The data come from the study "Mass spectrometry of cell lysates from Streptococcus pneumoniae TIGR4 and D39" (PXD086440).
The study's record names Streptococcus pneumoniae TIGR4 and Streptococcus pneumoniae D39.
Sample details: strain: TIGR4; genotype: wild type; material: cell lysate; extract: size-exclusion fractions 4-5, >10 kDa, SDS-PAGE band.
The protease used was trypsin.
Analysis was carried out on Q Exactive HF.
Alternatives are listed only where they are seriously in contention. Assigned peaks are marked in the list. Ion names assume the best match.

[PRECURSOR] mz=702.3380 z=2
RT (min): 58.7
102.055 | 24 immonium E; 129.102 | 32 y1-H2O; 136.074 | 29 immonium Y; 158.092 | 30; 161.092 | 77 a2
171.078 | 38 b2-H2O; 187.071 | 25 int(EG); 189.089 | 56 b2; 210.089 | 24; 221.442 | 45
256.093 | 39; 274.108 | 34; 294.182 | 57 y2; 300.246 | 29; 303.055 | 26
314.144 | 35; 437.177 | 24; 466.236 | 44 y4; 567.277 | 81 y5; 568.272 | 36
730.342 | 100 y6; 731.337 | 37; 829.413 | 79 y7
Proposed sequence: TSEGSIVYTGDFK
P(correct): 99%
Not ruled out: -
Precursor neutral mass: 1402.661 Da; Residues the ladder does not order: T1-S2, E3-I6, G10-D11, F12-K13